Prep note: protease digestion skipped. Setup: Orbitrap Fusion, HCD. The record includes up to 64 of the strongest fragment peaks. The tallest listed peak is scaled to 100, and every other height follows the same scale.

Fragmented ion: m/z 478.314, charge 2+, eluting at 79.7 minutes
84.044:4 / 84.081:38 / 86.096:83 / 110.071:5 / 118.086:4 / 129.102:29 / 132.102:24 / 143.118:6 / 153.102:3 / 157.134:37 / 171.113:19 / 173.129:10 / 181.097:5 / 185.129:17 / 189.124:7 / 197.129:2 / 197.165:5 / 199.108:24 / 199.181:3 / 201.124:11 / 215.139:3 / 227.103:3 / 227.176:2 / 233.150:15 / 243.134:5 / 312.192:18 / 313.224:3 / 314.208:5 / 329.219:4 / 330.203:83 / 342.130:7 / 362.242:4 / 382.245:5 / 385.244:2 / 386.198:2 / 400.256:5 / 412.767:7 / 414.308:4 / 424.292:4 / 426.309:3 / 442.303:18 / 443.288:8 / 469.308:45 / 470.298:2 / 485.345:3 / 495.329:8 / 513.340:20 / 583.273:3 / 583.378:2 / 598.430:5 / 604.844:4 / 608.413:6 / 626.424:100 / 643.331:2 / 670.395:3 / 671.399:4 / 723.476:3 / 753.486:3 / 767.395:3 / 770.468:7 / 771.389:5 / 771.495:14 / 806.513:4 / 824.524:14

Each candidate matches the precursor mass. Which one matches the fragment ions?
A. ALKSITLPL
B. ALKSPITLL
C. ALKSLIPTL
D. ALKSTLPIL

Chosen: C (ALKSLIPTL). b and y ions that find a matching peak: 9 for A, 7 for B, 14 for C and 7 for D.

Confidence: 0.99
Interpreted peaks:
- y1, 132.102
- y2, 233.150
- y3, 330.203
- y4, 443.288
- y7, 771.495
- b2, 185.129
- b3, 313.224
- b4, 400.256
- b5, 513.340
- b6, 626.424
- b7, 723.476
- b7++, 362.242
- b8, 824.524
- b8++, 412.767
- y2-H2O, 215.139
- y3-H2O, 312.192
- y7-H2O, 753.486
- b4-H2O, 382.245
- b5-H2O, 495.329
- b6-H2O, 608.413
- b8-H2O, 806.513
- a2, 157.134
- a5, 485.345
- a6, 598.430
- p-H2O++, 469.308
- internal PT-CO, 171.113
- internal SL-CO, 173.129
- internal PT-H2O, 181.097
- internal PT, 199.108
- internal LI-CO, 199.181
- internal SL, 201.124
- internal LI, 227.176
- internal SLI, 314.208
- internal LKS, 329.219
- internal LKSL, 442.303
- Imm-K-NH3, 84.081
- Imm-L/I, 86.096